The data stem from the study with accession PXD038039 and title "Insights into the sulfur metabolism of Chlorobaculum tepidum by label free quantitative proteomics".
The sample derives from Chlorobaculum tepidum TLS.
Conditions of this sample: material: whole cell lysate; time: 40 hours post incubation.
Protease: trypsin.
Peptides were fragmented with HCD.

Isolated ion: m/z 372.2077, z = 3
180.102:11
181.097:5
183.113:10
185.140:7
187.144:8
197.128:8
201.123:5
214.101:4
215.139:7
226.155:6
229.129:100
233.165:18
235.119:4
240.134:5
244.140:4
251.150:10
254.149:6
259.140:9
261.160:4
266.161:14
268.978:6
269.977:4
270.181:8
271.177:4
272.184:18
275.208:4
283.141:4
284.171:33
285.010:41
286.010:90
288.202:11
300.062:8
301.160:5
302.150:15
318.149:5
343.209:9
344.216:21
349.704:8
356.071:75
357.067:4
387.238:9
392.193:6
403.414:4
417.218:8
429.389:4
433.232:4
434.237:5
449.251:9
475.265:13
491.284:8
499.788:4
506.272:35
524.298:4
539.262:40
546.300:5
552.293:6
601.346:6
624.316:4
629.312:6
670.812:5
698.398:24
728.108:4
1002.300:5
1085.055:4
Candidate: VGIM(ox)PGFIHK - strong
Mods: oxidation on M4
Chemical formula: C52H83N13O12S
Precursor mass error: +0.7 ppm
Cleavages seen: 4 of 9
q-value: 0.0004
Source protein: Succinate--CoA ligase [ADP-forming] subunit alpha (sucD, Q8KFQ3)
Position in protein: 144-153
Taxon: Chlorobaculum tepidum
Identified fragments: 266.161 y2-H2O | 270.181 b3 | 284.171 y2 | 349.704 y6^2+ | 417.218 b4 | 601.346 y5 | 698.398 y6